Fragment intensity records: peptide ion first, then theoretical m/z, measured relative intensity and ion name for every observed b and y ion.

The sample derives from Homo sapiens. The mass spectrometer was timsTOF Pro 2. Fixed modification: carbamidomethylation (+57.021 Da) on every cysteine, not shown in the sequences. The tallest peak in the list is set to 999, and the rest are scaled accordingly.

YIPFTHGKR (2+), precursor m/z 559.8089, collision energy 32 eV
277.155 571 b2
360.235 761 y3
497.294 761 y4
598.342 619 y5
745.410 840 y6
842.463 999 y7

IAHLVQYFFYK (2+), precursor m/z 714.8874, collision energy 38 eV
322.187 637 b3
435.271 577 b4
457.245 377 y3
534.340 584 b5
604.313 474 y4
662.398 770 b6
767.376 562 y5
825.462 829 b7
895.435 999 y6
972.530 955 b8
994.503 584 y7
1107.587 725 y8
1119.599 392 b9
1244.646 437 y9

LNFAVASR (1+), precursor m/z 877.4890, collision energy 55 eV
228.134 374 b2
375.203 886 b3
432.257 443 y4
446.240 799 b4
503.294 999 y5
545.308 521 b5
616.345 625 b6
650.362 842 y6

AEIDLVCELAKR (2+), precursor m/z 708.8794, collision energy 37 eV
542.282 743 b5
616.378 692 y5
641.350 999 b6
776.408 884 y6
801.381 973 b7
875.477 679 y7
930.424 819 b8
988.561 781 y8
1043.508 269 b9
1103.588 679 y9
1216.672 897 y10

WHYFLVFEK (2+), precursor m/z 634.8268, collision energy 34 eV
324.146 337 b2
423.224 999 y3
487.209 372 b3
522.292 384 y4
634.277 225 b4
635.376 438 y5
747.361 402 b5
782.445 940 y6
846.430 414 b6
945.508 816 y7
993.498 396 b7
1082.567 337 y8
1122.541 491 b8

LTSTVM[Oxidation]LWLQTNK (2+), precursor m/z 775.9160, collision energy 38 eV
362.203 759 y3
403.219 456 b4
490.262 416 y4
502.287 488 b5
603.346 727 y5
649.323 599 b6
762.407 775 b7
789.425 639 y6
902.509 999 y7
948.486 400 b8
1049.545 775 y8
1061.570 424 b9
1148.613 536 y9
1249.661 424 y10
1336.693 471 y11

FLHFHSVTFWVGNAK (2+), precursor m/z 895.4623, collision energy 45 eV
389.214 834 y4
398.219 99 b3
545.287 714 b4
674.362 889 y6
682.346 560 b5
821.430 999 y7
868.446 549 b7
922.478 889 y8
969.494 758 b8
1021.547 560 y9
1108.579 604 y10
1245.637 516 y11
1302.642 878 b10
1392.706 834 y12
1529.765 604 y13
1572.775 351 b13